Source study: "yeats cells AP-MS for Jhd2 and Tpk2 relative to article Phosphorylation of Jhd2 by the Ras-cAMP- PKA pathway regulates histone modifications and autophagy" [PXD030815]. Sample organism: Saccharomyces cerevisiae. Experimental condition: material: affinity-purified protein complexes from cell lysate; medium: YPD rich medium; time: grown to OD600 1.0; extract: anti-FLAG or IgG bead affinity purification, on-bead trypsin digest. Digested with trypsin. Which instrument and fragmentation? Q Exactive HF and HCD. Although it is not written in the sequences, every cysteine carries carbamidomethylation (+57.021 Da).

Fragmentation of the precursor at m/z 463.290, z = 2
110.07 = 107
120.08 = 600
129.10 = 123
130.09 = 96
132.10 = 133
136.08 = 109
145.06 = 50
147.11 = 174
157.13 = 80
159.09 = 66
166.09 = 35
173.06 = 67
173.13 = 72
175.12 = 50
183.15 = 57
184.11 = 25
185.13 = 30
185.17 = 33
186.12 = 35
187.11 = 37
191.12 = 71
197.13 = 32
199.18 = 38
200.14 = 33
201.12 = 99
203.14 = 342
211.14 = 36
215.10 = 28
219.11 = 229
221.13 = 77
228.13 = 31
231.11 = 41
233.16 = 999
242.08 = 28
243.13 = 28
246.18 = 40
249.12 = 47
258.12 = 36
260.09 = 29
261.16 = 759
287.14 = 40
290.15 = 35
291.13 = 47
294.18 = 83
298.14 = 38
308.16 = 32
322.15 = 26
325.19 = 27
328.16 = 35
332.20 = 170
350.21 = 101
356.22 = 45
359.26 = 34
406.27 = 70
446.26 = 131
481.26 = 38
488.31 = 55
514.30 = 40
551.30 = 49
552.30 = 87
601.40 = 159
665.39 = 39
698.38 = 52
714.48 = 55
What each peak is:
m/z 147.11: y1
m/z 246.18: y2
m/z 359.26: y3
m/z 488.31: y4
m/z 601.40: y5
m/z 714.48: y6
m/z 406.27: y7²⁺
m/z 325.19: b3
m/z 129.10: y1-H2O
m/z 130.09: y1-NH3
m/z 308.16: b3-NH3
m/z 184.11: a2
What it could be: {"NPLLELVK": "90%"}
PTMs: none | Explained intensity: 14% | Bond coverage: 7 of 7 | Source protein: DNA polymerase epsilon catalytic subunit A (POL2, P21951) | Location: 2049-2056 | Organism: Saccharomyces cerevisiae | Measured neutral mass: 924.565 Da | Order taken from the database: none